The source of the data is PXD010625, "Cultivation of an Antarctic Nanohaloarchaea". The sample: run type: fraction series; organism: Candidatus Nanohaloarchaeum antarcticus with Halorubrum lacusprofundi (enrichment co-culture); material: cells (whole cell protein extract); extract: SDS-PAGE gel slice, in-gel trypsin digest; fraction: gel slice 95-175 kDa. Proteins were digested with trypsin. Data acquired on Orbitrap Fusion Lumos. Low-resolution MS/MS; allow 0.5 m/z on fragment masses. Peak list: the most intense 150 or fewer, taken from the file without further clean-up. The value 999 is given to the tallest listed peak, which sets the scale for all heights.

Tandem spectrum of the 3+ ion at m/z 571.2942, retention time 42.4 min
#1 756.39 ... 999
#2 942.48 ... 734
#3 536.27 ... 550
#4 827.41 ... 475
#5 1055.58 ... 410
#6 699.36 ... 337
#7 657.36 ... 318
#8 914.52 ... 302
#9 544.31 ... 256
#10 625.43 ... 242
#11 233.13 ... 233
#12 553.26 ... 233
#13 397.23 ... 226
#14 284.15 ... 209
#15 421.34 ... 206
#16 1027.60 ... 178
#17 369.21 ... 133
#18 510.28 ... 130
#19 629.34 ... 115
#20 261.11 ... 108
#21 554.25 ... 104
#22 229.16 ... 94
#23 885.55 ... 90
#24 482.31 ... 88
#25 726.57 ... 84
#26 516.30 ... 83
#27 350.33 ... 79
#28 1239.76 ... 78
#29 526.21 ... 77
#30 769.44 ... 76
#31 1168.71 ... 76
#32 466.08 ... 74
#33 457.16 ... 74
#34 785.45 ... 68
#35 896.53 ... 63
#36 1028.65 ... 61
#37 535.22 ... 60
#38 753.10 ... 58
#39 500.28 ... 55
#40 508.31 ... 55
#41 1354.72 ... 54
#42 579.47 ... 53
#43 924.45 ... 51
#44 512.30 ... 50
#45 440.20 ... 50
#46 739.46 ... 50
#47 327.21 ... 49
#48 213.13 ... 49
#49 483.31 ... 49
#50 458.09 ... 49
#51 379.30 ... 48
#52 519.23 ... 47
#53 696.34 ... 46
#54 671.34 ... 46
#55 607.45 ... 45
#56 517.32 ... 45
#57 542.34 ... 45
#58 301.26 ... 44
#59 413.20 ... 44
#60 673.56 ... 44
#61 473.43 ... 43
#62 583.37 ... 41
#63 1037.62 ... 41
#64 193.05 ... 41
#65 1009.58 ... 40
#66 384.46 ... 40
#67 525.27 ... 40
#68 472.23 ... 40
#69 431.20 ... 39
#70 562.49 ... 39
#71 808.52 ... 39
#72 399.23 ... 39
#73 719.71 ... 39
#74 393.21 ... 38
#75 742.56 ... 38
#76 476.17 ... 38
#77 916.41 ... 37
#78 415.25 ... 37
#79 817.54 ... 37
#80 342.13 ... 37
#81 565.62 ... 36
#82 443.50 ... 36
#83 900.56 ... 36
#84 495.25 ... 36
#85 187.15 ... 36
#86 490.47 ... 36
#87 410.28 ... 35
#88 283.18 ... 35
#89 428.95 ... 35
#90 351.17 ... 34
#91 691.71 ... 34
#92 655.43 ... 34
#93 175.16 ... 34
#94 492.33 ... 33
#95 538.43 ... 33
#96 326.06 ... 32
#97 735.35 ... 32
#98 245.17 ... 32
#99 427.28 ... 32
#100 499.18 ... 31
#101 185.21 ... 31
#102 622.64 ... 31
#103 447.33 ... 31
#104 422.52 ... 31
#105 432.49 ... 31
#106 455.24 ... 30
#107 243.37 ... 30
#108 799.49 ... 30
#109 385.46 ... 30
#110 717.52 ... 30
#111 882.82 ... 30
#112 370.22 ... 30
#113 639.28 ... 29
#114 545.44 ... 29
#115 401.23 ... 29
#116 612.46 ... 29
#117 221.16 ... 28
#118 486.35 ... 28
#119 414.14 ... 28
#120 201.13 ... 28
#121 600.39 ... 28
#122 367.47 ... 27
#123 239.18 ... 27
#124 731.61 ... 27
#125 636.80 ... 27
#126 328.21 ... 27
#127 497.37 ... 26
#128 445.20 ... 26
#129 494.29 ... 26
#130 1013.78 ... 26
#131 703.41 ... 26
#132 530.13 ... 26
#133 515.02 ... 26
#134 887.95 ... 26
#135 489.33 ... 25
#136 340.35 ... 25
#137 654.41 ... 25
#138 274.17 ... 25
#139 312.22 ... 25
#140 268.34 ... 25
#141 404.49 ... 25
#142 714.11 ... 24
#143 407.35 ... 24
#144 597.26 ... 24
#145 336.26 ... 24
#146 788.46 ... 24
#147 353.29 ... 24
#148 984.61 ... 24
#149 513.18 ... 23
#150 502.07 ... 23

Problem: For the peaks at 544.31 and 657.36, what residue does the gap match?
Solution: Observed 113.05, residue mass 113.08, matched to leucine or isoleucine (L/I).

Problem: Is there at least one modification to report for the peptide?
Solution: No.

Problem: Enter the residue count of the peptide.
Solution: 15 residues in total.

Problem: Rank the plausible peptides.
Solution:
  FLPDAILDAGYDFVR - firm

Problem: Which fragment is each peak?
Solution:
175.16 → y1
233.13 → a2
261.11 → b2
274.17 → y2
421.34 → y3
422.52 → y3+i
516.30 → a5
536.27 → y4
544.31 → b5
545.44 → b5+i
629.34 → a6
657.36 → b6
699.36 → y5
726.57 → y13²⁺
756.39 → y6
827.41 → y7
885.55 → b8
942.48 → y8
1055.58 → y9
1168.71 → y10
1354.72 → y12

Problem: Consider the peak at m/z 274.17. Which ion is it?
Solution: The peak at m/z 274.17 belongs to y2, i.e. the last 2 residues (VR), charge 1+.

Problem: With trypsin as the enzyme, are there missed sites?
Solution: Count: 0.

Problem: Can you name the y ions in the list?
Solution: y1, y2, y3, y4, y5, y6, y7, y8, y9, y10, y12 and y13.